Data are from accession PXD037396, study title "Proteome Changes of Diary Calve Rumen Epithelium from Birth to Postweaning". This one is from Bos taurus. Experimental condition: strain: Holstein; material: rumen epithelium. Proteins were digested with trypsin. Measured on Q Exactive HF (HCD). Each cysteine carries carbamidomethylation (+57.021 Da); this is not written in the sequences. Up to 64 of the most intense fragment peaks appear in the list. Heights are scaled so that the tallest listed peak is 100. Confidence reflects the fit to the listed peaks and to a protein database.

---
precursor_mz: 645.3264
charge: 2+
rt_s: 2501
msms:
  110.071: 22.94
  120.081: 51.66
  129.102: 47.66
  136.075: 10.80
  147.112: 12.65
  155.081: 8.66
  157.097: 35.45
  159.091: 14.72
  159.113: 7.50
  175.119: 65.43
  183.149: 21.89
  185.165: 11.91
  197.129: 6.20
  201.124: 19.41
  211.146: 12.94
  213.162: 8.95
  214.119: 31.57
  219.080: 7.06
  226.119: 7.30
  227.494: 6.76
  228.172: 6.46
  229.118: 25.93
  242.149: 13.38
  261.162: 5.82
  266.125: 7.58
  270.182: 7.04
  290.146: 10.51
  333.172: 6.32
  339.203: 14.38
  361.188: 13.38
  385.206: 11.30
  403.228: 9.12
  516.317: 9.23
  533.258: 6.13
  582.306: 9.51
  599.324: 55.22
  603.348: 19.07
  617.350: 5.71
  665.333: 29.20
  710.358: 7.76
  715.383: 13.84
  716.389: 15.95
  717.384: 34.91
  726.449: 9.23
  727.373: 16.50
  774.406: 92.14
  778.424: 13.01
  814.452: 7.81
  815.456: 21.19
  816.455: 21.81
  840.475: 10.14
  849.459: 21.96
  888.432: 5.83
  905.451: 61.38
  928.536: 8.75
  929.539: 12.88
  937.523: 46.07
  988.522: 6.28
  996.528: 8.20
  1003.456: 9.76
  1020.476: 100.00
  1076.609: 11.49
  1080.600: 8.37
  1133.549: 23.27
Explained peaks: 175.119 (y1) | 290.146 (y2) | 403.228 (y3) | 516.317 (y4) | 603.348 (y5) | 717.384 (y6) | 774.406 (y7) | 905.451 (y8) | 1020.476 (y9) | 1133.549 (y10) | 157.097 (b2) | 270.182 (b3) | 385.206 (b4) | 888.432 (y8-17) | 1003.456 (y9-17) | 129.102 (a2) | 201.124 (int(SL)) | 229.118 (int(ID))
Proposed sequence: GVIDMGNSLIDR
Conf.: almost certain
Other contenders: nothing close
PTMs: none | Chemical formula: C53H92N16O19S | Precursor mass error: -4.9 ppm | Share of listed intensity explained: 46% | Precursor neutral mass: 1288.638 Da | Order not shown by the fragments: G1-V2
Looks chimeric with: HQTLQGLAFPLQPQAQR, charge 3, m/z 645.02; its peaks: 266.125 (b2) | 599.324 (y5) | 665.333 (b6) | 778.424 (b7) | 849.459 (b8) | 937.523 (y8) | 996.528 (b9)